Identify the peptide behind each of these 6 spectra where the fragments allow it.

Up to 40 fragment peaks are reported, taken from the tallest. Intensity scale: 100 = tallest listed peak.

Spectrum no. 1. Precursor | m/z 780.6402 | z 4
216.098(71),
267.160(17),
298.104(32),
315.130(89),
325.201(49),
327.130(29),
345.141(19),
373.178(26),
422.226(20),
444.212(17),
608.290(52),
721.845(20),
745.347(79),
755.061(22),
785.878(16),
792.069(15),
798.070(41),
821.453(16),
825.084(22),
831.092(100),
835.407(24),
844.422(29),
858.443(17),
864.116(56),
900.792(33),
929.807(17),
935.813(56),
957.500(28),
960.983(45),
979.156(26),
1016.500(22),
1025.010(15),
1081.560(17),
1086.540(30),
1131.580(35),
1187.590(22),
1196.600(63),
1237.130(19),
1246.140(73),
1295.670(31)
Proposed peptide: NAESQVVETLQ(deam)HLVQNNQELVHGESTSK
Chance of being right: 0.35
Could also be: NAESQVVETLQHLVQN(deam)NQELVHGESTSK (0.15); NAESQVVETLQHLVQ(deam)NNQELVHGESTSK (0.15); NAESQVVETLQHLVQNN(deam)QELVHGESTSK (0.15)
Fragment assignments (first sequence): y22^3 = 831.09, b3 = 315.13, y7 = 745.35, y22^2 = 1246.14, internal SQ = 216.10, y21^2 = 1196.60, y25^3 = 935.81, y23^3 = 864.12, y6 = 608.29, y21^3 = 798.07, b3-NH3 = 298.10, y23^2 = 1295.67, y10 = 1086.54, internal ESQ-H2O = 327.13, y8 = 844.42, y9 = 957.50, y7^2 = 373.18, y15^2 = 835.41, y21-H2O^2 = 1187.59, y20^3 = 755.06, y18-NH3^2 = 1016.50, y4 = 422.23, y13^2 = 721.85, internal ESQ = 345.14, y22-H2O^2 = 1237.13, y19^2 = 1081.56, internal ESQV = 444.21, y14^2 = 785.88, y18^2 = 1025.01

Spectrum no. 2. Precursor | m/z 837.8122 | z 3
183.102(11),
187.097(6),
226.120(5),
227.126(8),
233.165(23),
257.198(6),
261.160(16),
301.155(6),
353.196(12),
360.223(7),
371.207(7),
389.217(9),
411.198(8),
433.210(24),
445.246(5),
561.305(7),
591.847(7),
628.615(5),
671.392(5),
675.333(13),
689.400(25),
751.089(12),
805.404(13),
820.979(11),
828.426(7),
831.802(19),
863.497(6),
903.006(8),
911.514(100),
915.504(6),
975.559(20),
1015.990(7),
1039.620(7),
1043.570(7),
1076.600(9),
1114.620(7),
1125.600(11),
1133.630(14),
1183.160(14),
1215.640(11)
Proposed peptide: FLGDKKPPTVVITAQAVRNDNVK isolated at M+1
Chance of being right: 0.90
Fragment assignments: y17^2 = 911.51, b6 = 689.40, b4 = 433.21, a2 = 233.17, y18^2 = 975.56, prec-NH3^3 = 831.80, b2 = 261.16, y11 = 1215.64, y17-NH3^2 = 903.01, b5 = 561.31, y3 = 360.22, b11^2 = 591.85, y9 = 1043.57, y19^2 = 1039.62, y8 = 915.50, internal KK = 257.20, b6-H2O = 671.39

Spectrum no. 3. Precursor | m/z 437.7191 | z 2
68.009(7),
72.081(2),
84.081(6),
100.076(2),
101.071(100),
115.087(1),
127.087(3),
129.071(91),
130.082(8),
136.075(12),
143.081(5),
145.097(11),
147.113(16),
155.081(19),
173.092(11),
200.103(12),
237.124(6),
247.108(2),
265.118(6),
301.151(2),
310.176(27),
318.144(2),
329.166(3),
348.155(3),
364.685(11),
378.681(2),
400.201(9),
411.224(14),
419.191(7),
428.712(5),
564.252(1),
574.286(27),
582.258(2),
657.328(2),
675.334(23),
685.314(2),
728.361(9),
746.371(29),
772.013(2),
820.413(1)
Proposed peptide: GAATYTYK
Chance of being right: 0.99
Fragment assignments: a2 = 101.07, y6 = 746.37, y4 = 574.29, y2 = 310.18, y5 = 675.33, internal AT-H2O = 155.08, y1 = 147.11, y3 = 411.22, Y immonium = 136.08, b3 = 200.10, internal AT = 173.09, y6-H2O^2 = 364.69, internal AT-CO = 145.10, y6-H2O = 728.36, y7-H2O^2 = 400.20, K-NH3 immonium = 84.08, internal TY = 265.12, internal TY-CO = 237.12, internal AA = 143.08, prec-H2O^2 = 428.71, y5-H2O^2 = 329.17, b4 = 301.15, internal TY-H2O = 247.11, y5-H2O = 657.33, internal AA-CO = 115.09

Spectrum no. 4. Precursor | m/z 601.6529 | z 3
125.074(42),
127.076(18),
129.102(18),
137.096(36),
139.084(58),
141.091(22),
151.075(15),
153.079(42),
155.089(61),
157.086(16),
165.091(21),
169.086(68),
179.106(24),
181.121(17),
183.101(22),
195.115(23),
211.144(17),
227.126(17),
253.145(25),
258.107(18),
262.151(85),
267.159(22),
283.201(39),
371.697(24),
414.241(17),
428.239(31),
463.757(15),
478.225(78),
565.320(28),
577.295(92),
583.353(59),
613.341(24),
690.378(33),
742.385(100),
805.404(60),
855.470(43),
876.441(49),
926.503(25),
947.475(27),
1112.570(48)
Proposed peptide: ASQRAVEIAADLVTDSR isolated at M+1
Chance of being right: 0.99
Fragment assignments: b7 = 742.39, y5 = 577.30, y2 = 262.15, y4 = 478.23, y7 = 805.40, y8 = 876.44, b11 = 1112.57, b8 = 855.47, y6 = 690.38, b8^2 = 428.24, y9 = 947.48, b9 = 926.50, b6 = 613.34, b7^2 = 371.70, internal AAD = 258.11, b9^2 = 463.76

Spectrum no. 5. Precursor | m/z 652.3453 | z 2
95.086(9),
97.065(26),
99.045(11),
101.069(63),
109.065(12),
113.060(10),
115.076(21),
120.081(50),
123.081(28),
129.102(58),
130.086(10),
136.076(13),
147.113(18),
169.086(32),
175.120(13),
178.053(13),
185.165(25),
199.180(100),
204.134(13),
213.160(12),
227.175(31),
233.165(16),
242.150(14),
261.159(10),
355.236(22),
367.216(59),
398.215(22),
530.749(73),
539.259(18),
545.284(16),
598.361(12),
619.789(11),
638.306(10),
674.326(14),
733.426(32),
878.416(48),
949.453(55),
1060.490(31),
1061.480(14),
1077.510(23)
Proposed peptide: LIQAGFEFH(cam)GK
Chance of being right: 0.75
Fragment assignments: a2 = 199.18, y9-NH3^2 = 530.75, y1-H2O = 129.10, y8 = 949.45, F immonium = 120.08, y7 = 878.42, y9-NH3 = 1060.49, b2 = 227.18, y9 = 1077.51, b3 = 355.24, y3 = 398.22, y1 = 147.11, y9^2 = 539.26, y4 = 545.28, internal IQ = 242.15, y5 = 674.33, y2 = 204.13, y1-NH3 = 130.09

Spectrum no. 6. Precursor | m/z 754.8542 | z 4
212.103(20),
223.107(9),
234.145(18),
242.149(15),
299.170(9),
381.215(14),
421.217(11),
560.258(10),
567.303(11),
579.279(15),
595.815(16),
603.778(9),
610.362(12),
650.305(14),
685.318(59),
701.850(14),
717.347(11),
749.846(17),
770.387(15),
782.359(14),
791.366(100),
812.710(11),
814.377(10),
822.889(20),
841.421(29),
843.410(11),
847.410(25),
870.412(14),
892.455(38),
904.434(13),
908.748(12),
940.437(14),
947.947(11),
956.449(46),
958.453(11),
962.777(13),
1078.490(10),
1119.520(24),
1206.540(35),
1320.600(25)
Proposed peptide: KYSAEPGHHQYAPNINSYDAC(cam)TKFSK isolated at M+3
Chance of being right: 0.99
Fragment assignments: b12^2 = 685.32, y8 = 956.45, y10 = 1206.54, y7 = 841.42, b15^2 = 847.41, y11 = 1320.60, y9 = 1119.52, y14^2 = 822.89, internal PN = 212.10, y2 = 234.15, prec-NH3^4 = 749.85, y6 = 770.39, b5 = 579.28, b14-NH3^2 = 782.36, b8 = 870.41, y3 = 381.22, b16^2 = 904.43, y5 = 610.36, b17^2 = 947.95, y7^2 = 421.22, y12^2 = 717.35, y9^2 = 560.26, y14-NH3^2 = 814.38, b19-NH3^2 = 1078.49, y10^2 = 603.78

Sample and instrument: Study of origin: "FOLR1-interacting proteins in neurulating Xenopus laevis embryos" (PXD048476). Sample from Xenopus laevis. Stage 16 embryo lysates; FOLR1 immunoprecipitation with cross-linked protein G beads; short SDS-PAGE run; in-gel trypsin digestion; nanoLC C18 separation on Q Exactive Plus; top 15 HCD data-dependent acquisition; X! Tandem search. Digestion enzyme: trypsin.